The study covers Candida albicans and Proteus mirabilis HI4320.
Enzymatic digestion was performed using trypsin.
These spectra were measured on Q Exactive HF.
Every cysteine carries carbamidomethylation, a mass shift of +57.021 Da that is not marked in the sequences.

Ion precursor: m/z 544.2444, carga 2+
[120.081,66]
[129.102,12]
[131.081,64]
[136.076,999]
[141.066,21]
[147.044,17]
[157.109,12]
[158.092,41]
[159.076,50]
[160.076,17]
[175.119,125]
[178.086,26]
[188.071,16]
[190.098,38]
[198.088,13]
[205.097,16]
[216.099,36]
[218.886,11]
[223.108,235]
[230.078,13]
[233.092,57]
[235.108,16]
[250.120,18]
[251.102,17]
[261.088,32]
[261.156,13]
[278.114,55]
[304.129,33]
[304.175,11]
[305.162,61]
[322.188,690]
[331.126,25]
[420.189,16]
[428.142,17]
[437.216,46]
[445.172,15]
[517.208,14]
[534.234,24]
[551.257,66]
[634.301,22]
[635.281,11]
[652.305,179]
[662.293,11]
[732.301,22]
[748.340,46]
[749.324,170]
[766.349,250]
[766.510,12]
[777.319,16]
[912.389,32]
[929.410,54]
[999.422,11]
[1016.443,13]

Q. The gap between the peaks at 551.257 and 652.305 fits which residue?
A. The gap equals 101.048 and corresponds to threonine (T), which has a residue mass of 101.048.

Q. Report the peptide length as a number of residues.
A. 9 residues in total.

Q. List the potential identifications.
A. ASYNTNDFR (99%)

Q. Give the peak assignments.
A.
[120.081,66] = immonium F
[129.102,12] = ?
[131.081,64] = a2
[136.076,999] = immonium Y
[141.066,21] = b2-18
[147.044,17] = ?
[157.109,12] = y1-18
[158.092,41] = y1-17
[159.076,50] = b2
[160.076,17] = ?
[175.119,125] = y1
[178.086,26] = ?
[188.071,16] = ?
[190.098,38] = ?
[198.088,13] = internal NT-18
[205.097,16] = ?
[216.099,36] = internal NT
[218.886,11] = ?
[223.108,235] = internal SY-28
[230.078,13] = internal ND
[233.092,57] = internal SY-18
[235.108,16] = ?
[250.120,18] = internal YN-28
[251.102,17] = internal SY
[261.088,32] = ?
[261.156,13] = ?
[278.114,55] = internal YN
[304.129,33] = b3-18
[304.175,11] = y2-18
[305.162,61] = y2-17
[322.188,690] = y2
[331.126,25] = internal TND
[420.189,16] = y3-17
[428.142,17] = ?
[437.216,46] = y3
[445.172,15] = ?
[517.208,14] = ?
[534.234,24] = y4-17
[551.257,66] = y4
[634.301,22] = y5-18
[635.281,11] = y5-17
[652.305,179] = y5
[662.293,11] = ?
[732.301,22] = ?
[748.340,46] = y6-18
[749.324,170] = y6-17
[766.349,250] = y6
[766.510,12] = ?
[777.319,16] = ?
[912.389,32] = y7-17
[929.410,54] = y7
[999.422,11] = y8-17
[1016.443,13] = y8

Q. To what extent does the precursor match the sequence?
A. Error in ppm: +1.1 (calculated m/z 544.2438).

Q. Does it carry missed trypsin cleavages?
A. None were missed.